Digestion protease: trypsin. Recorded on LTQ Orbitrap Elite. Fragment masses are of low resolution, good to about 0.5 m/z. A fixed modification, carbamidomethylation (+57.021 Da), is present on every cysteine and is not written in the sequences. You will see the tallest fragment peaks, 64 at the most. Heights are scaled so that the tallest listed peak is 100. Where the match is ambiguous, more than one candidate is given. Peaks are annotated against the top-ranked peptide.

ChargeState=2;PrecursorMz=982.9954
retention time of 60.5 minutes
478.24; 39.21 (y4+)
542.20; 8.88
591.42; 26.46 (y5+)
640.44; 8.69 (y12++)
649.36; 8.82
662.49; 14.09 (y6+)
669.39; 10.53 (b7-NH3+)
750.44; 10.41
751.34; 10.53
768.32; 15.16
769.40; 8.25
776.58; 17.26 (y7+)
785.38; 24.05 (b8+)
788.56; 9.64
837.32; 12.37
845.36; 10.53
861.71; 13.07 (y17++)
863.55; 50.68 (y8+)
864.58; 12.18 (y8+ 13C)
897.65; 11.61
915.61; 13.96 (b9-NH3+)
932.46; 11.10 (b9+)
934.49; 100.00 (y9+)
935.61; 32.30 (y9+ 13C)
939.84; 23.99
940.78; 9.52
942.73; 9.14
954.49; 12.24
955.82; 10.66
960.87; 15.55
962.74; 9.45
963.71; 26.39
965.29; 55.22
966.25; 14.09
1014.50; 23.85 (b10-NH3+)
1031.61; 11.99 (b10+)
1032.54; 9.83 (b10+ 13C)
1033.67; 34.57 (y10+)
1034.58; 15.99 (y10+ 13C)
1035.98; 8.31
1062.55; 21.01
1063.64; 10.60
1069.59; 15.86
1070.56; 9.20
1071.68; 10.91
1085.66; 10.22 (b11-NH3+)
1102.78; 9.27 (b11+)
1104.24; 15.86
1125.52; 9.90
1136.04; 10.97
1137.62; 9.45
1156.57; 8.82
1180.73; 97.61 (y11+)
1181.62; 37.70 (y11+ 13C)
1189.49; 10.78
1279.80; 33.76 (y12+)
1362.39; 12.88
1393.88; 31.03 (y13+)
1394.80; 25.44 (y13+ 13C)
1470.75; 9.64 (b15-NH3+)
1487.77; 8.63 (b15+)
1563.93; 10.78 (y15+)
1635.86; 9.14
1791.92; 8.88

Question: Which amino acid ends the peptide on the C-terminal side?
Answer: Arginine, symbol R.

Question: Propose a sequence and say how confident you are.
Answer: {"NESAGLNVFVASNAITAMR": "99%"}

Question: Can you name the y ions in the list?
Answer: y4, y5, y6, y7, y8, y9, y10, y11, y12, y13, y15 and y17.

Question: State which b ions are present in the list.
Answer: b8, b9, b10, b11 and b15.

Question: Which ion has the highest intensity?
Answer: m/z 934.49 represents y9+, namely the last 9 residues (ASNAITAMR), charge 1+.